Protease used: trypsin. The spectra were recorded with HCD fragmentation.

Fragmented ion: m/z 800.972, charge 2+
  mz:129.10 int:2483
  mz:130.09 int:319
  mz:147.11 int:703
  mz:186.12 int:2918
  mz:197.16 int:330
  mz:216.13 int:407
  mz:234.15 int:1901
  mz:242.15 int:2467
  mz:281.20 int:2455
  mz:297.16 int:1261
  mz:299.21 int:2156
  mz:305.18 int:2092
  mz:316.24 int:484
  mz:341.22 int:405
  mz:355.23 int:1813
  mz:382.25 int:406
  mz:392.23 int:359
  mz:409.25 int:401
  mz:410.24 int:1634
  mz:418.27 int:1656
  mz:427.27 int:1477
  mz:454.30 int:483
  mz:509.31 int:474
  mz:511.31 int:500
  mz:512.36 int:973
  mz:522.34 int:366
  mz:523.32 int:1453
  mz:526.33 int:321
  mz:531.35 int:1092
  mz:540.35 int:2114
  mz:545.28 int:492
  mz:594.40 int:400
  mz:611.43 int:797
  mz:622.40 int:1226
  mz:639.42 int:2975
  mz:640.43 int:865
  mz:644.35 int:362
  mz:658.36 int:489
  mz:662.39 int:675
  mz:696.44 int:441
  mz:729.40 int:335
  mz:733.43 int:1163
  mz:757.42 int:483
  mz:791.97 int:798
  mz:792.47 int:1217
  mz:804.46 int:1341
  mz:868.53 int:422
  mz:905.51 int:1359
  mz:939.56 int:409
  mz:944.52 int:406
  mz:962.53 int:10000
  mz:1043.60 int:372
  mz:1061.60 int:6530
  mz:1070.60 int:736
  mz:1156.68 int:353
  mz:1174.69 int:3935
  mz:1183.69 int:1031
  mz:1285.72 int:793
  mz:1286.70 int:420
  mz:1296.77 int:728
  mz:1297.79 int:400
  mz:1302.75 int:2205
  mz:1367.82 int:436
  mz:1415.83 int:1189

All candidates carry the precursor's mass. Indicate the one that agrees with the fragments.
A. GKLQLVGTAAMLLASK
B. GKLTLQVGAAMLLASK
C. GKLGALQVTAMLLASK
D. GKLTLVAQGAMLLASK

Option A.

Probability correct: 0.99
Labelled peaks: 147.11 = y1 +K, 234.15 = y2 +S, 305.18 = y3 +A, 418.27 = y4 +L, 531.35 = y5 +L, 662.39 = y6 +M, 733.43 = y7 +A, 804.46 = y8 +A, 905.51 = y9 +T, 962.53 = y10 +G, 1061.60 = y11 +V, 1174.69 = y12 +L, 1302.75 = y13 +Q, 1415.83 = y14 +L, 186.12 = b2 +GK, 299.21 = b3 +L, 427.27 = b4 +Q, 540.35 = b5 +L, 639.42 = b6 +V, 696.44 = b7 +G, 868.53 = b9 +TA, 939.56 = b10 +A, 1070.60 = b11 +M, 1183.69 = b12 +L, 1296.77 = b13 +L, 1367.82 = b14 +A, 129.10 = y1-H2O, 130.09 = y1-NH3, 216.13 = y2-H2O, 944.52 = y10-H2O, 1043.60 = y11-H2O, 1156.68 = y12-H2O, 1285.72 = y13-NH3, 281.20 = b3-H2O, 409.25 = b4-H2O, 410.24 = b4-NH3, 522.34 = b5-H2O, 523.32 = b5-NH3, 622.40 = b6-NH3, 512.36 = a5, 611.43 = a6, 791.97 = prec-H2O 2+, 792.47 = prec-NH3 2+, 242.15 = internal LQ, 341.22 = internal QLV, 355.23 = internal LQL, 454.30 = internal LQLV